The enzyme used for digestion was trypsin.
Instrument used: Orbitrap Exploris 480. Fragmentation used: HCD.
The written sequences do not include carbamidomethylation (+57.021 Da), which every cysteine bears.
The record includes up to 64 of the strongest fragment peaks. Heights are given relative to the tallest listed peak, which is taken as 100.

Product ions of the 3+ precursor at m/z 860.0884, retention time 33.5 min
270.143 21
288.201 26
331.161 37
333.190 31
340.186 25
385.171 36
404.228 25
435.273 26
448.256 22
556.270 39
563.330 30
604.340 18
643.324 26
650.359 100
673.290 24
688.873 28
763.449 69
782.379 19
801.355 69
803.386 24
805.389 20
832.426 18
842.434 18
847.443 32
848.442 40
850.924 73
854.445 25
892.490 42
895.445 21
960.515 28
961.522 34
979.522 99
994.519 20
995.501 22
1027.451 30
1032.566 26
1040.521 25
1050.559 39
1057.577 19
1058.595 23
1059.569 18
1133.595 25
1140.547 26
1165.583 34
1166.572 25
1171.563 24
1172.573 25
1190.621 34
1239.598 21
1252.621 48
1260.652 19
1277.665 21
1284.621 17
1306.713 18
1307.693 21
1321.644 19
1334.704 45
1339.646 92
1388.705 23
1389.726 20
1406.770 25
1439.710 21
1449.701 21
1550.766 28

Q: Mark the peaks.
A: 650.359: y5 | 979.522: y8 | 1339.646: y12 | 763.449: y6 | 801.355: b7 | 1252.621: y11 | 892.490: y7 | 1050.559: y9 | 556.270: int. PTTQQ | 331.161: int. TTQ | 1165.583: y10 | 961.522: y8-H2O | 1027.451: b9 | 563.330: y4 | 435.273: y3 | 288.201: y2 | 1140.547: b10 | 340.186: int. PEL | 673.290: b6 | 1239.598: b11 | 1321.644: y12-H2O | 832.426: y15-NH3 2+

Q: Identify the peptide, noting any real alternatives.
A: MNPTTQQPELVSSDASEISQFLR
Match probability: 0.99

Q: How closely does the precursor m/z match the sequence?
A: The m/z should be 860.0866 in theory, so the error is +2.0 ppm.